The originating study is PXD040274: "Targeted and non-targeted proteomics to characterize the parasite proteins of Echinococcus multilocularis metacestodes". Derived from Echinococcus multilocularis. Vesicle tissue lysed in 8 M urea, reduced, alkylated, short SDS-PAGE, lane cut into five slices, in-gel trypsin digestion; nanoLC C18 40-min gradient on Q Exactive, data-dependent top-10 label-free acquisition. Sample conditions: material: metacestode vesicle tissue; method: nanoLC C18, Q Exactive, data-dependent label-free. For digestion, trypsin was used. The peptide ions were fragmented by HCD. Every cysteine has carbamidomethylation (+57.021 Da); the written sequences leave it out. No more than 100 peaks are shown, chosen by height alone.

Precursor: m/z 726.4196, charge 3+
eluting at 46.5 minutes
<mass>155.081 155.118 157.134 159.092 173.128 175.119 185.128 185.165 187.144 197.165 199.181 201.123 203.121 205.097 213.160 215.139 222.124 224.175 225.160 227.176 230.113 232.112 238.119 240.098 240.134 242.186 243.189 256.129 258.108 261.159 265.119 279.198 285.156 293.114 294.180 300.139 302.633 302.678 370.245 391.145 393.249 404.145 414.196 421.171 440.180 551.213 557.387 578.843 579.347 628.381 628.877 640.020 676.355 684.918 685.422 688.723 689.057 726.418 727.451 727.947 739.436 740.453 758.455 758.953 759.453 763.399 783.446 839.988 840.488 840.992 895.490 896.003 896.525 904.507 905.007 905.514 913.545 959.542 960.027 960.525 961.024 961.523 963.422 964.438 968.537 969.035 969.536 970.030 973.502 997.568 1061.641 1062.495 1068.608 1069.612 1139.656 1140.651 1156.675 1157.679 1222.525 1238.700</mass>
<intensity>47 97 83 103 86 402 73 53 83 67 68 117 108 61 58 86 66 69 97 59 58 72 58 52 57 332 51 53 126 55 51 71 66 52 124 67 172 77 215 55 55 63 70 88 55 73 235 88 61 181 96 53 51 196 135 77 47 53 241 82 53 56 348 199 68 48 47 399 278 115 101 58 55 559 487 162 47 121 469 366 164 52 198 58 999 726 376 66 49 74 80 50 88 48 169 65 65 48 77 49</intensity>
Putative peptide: LKQEYFLVAATIQDIIRR, uncertain, 50%; or LKQEYFLVAATLQDIIRR, uncertain, 50%
These differ only by I and L, which have the same mass.
Observed mass: 2176.237 Da
Explained peaks (top candidate): y_1 at 175.119, y_4 at 557.387, y_4++ at 279.198, y_7 at 913.545, y_10 at 1156.675, y_10++ at 578.843, y_11++ at 628.381, y_12++ at 684.918, y_13++ at 758.455, y_14++ at 839.988, y_15++ at 904.507, y_16++ at 968.537, y_17+++ at 688.723, b_2 at 242.186, b_3 at 370.245, y_6-NH3 at 783.446, y_7-NH3 at 896.525, y_8-NH3 at 997.568, y_9-NH3 at 1068.608, y_10-NH3 at 1139.656, y_15-H2O++ at 895.490, y_15-NH3++ at 896.003, y_16-H2O++ at 959.542, y_16-NH3++ at 960.027, b_2-H2O at 224.175, b_2-NH3 at 225.160, precursor+++ at 726.418, internal-LV-CO at 185.165, internal-TI-CO at 187.144, internal-II-CO at 199.181, internal-LV at 213.160, internal-TI at 215.139, internal-II at 227.176, internal-QE-CO at 230.113, internal-QE-H2O at 240.098, internal-QE at 258.108, internal-FL at 261.159, internal-EY-CO at 265.119, internal-EY at 293.114, internal-QEY at 421.171, internal-EYF at 440.180, b_2 isotope at 243.189, y_10++ isotope at 579.347, y_11++ isotope at 628.877, y_12++ isotope at 685.422, y_17+++ isotope at 689.057, y_13++ isotope at 758.953, y_13++ 2nd isotope at 759.453, y_14++ isotope at 840.488, y_14++ 2nd isotope at 840.992, y_15++ isotope at 905.007, y_15++ 2nd isotope at 905.514, y_16-NH3++ isotope at 960.525, y_16-NH3++ 2nd isotope at 961.024, y_16-NH3++ 3rd isotope at 961.523, y_16++ isotope at 969.035, y_16++ 2nd isotope at 969.536, y_16++ 3rd isotope at 970.030, y_9-NH3 isotope at 1069.612, y_10-NH3 isotope at 1140.651, y_10 isotope at 1157.679